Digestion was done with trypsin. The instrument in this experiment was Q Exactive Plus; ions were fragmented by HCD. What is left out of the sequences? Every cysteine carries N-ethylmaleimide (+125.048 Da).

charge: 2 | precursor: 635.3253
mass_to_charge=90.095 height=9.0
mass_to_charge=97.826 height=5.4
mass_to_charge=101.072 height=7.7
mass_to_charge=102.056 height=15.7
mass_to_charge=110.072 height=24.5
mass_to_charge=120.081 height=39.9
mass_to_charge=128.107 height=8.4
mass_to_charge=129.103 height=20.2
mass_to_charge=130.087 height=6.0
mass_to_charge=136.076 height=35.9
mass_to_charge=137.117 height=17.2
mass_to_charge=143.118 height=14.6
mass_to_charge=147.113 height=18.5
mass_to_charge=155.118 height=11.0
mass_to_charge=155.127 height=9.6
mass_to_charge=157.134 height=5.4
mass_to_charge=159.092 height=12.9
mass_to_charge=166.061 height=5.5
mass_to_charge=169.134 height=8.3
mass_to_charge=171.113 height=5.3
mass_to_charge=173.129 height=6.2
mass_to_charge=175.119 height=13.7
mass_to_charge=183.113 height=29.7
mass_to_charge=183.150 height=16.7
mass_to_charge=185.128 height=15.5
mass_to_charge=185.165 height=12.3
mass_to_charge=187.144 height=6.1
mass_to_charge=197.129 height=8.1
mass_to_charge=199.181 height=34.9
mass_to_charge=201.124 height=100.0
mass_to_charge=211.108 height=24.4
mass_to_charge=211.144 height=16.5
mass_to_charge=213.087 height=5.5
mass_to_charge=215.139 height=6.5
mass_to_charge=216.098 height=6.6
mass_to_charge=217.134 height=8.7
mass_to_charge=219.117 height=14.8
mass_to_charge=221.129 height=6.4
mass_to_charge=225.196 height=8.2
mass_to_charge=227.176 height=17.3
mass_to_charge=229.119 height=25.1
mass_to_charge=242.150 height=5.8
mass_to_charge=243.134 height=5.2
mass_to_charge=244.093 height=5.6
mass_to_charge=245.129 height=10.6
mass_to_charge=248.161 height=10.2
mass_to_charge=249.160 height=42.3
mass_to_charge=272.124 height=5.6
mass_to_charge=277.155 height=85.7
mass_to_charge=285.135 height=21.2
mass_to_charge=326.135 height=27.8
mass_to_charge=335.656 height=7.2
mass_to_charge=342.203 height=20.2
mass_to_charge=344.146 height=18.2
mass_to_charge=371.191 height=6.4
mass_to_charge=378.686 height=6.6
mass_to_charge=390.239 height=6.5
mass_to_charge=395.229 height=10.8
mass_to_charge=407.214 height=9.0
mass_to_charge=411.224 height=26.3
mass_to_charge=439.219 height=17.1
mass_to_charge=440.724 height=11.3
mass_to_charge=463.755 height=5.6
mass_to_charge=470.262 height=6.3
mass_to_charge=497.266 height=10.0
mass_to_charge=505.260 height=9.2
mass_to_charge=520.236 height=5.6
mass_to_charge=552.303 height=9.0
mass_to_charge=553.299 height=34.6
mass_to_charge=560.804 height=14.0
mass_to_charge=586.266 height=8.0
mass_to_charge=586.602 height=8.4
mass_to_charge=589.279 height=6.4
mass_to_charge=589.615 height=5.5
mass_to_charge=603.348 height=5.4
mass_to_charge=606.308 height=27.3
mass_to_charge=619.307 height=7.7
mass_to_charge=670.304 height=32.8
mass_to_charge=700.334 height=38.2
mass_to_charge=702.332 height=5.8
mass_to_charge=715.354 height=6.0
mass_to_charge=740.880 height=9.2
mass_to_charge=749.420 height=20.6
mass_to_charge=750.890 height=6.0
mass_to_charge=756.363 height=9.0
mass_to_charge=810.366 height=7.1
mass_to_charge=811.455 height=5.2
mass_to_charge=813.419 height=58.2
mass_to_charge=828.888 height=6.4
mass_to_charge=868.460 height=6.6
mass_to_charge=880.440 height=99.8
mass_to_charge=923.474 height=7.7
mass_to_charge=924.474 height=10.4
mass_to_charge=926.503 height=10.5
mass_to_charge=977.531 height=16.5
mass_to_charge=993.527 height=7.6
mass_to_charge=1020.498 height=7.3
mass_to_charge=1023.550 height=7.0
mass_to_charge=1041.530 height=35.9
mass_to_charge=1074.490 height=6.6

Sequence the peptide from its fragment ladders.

Precursor record: m/z 635.3253 | charge 2+ | neutral mass 1268.636 Da.

Take water plus a proton (19.018) as the start and read the y series from the C-terminus:
y1 147.113: +128.095 = K
y2 248.161: +101.048 = T
y3 395.229: +147.068 = F
y5 553.299: +158.070 = possibly A + S, or G + T
y6 700.334: +147.035 = M(+15.99)
y7 813.419: +113.085 = L/I
y8 926.503: +113.084 = L/I
y9 1041.530: +115.027 = D
From the last y ion to the intact peptide (MH+): 228.11 = possibly D + L/I, or E + V

Take a proton (1.007) as the start and read the b series from the N-terminus:
b2 229.119: +228.112 = possibly D + L/I, or E + V, or M + P
b3 344.146: +115.027 = D

Reading, N- to C-terminus: <gap 228.112>DLLM(+15.99)<gap 158.070>FTK (unresolved stretches are given as masses). Any L could be I.

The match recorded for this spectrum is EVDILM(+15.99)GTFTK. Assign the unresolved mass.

228.112 = EV (calculated 228.111)
158.070 = GT (calculated 158.069)
Calculated mass 1268.632 Da; observed 1268.636 Da.

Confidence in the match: 0.99
Peak labels: 147.113 (y1); 248.161 (y2); 395.229 (y3); 553.299 (y5); 277.155 (y5²⁺); 700.334 (y6); 813.419 (y7); 407.214 (y7²⁺); 926.503 (y8); 463.755 (y8²⁺); 1041.530 (y9); 229.119 (b2); 344.146 (b3); 129.103 (y1-H2O); 130.087 (y1-NH3); 749.420 (y7-CH4SO); 977.531 (y9-CH4SO); 211.108 (b2-H2O); 326.135 (b3-H2O); 439.219 (b4-H2O); 552.303 (b5-H2O); 756.363 (b7-H2O); 102.056 (a1); 201.124 (a2); 342.203 (int DIL); 120.081 (imm. F)